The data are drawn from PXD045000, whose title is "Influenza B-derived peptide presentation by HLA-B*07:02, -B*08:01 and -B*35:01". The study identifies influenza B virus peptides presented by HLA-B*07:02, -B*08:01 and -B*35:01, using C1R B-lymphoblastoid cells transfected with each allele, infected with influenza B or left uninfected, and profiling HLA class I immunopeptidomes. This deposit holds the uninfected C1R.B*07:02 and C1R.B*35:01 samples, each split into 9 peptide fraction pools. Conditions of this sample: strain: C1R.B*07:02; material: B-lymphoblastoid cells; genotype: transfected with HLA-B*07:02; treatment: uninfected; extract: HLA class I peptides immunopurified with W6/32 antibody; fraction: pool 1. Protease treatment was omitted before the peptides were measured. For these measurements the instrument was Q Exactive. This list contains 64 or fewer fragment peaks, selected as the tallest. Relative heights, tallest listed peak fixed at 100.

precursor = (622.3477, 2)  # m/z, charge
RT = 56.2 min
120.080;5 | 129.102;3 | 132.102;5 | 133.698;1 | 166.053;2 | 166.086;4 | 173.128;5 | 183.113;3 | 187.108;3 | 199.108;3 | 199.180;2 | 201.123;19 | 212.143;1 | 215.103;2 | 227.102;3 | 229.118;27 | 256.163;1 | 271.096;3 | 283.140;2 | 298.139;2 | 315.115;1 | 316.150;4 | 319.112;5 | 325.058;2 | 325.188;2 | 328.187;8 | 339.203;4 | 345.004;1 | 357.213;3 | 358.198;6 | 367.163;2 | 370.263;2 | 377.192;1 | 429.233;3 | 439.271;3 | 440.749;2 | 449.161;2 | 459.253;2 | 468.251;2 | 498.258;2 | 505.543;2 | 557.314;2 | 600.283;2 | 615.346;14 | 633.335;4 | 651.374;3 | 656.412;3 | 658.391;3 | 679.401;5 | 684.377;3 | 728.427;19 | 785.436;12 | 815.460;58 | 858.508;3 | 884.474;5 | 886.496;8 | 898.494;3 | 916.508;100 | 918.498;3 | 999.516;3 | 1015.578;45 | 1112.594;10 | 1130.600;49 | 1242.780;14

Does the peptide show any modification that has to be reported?
Negative.

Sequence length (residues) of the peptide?
11 residues.

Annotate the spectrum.
- y1 +L, 132.102
- y3 +PE, 358.198
- y5 +RT, 615.346
- y6 +L, 728.427
- y7 +S, 815.460
- y8 +T, 916.508
- y9 +V, 1015.578
- y10 +D, 1130.600
- b2 +ID, 229.118
- b3 +V, 328.187
- b4 +T, 429.233
- b8, 886.496
- b10 +PE, 1112.594
- y8-H2O, 898.494
- b5-H2O, 498.258
- a2, 201.123
- a8, 858.508
- internal-DV-CO, 187.108
- internal-TP, 199.108
- internal-DV, 215.103
- internal-PE, 227.102
- internal-DVT-H2O, 298.139
- internal-DVT, 316.150

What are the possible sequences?
  IDVTSLRTPEL	0.99

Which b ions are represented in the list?
b2, b3, b4, b8 and b10.